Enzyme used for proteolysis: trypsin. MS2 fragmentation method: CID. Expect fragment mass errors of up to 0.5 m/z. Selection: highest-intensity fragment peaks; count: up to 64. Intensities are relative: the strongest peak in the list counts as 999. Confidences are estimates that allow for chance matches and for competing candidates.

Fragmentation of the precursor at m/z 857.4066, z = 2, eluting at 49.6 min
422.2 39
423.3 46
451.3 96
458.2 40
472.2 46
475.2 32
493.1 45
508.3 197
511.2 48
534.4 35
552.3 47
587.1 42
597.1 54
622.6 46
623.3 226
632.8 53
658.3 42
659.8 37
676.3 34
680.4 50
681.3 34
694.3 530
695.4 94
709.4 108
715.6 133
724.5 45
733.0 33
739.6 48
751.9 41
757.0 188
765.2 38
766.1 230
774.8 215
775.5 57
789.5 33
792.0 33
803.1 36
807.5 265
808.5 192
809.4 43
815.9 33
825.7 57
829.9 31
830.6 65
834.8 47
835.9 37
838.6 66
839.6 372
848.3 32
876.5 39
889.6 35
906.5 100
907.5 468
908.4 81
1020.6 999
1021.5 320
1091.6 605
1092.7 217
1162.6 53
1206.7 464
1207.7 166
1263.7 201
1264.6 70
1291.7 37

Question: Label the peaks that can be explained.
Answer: 451.3 is y4, 508.3 is y5, 694.3 is y7, 807.5 is y8, 906.5 is y9, 1091.6 is y11, 1162.6 is y12, 1291.7 is y13, 423.3 is b4, 552.3 is b5, 680.4 is b7, 907.5 is b9, 1020.6 is b10, 1206.7 is b12, 1263.7 is b13, 676.3 is y7-H2O, 789.5 is y8-H2O, 623.3 is y6 or b6, 695.4 is y7+i, 908.4 is b9+i, 1021.5 is b10+i, 1092.7 is y11+i, 1207.7 is b12+i, 1264.6 is b13+i

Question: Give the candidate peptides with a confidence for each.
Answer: GEHVEAGQVIADGPSTF, 99%

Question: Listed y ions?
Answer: y4, y5, y7, y8, y9, y11, y12 and y13.